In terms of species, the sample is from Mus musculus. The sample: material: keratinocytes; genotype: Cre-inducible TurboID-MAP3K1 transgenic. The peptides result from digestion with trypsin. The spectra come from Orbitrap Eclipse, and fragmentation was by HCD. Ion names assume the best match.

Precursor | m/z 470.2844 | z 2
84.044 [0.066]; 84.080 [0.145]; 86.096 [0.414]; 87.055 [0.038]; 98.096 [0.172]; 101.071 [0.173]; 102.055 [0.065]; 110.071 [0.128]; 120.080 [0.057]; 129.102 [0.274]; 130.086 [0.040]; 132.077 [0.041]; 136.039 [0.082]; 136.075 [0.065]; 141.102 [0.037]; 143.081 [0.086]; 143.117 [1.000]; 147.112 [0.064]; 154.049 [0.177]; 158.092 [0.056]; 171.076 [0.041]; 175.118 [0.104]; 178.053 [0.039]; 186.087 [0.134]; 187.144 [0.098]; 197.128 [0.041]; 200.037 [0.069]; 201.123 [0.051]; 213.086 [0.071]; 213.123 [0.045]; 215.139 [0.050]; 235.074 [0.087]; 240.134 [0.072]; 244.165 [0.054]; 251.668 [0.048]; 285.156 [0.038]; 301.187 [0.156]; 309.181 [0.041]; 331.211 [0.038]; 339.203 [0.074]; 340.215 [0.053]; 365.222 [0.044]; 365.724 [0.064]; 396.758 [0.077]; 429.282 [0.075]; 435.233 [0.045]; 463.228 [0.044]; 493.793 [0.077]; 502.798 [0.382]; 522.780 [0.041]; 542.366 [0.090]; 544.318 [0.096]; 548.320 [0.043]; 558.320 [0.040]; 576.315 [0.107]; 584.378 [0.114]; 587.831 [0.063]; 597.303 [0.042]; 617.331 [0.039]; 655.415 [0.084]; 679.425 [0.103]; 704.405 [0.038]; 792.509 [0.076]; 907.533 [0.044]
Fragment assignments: 147.11 (y1 +K) | 244.17 (y4^2 +LQV) | 584.38 (y5 +P) | 655.42 (y6 +A) | 186.09 (b2 +(cam)-AG) | 285.16 (b3 +V) | 129.10 (y1-H2O) | 130.09 (y1-NH3) | 435.23 (b5-H2O) | 548.32 (b6-H2O) | 101.07 (a1) | 158.09 (a2) | 84.04 (immonium Q-NH3) | 84.08 (immonium K-NH3) | 86.10 (immonium L/I)
Candidate peptides:
- (cam)-AGVAPLQVK | 0.60
Precursor neutral mass: 938.554 Da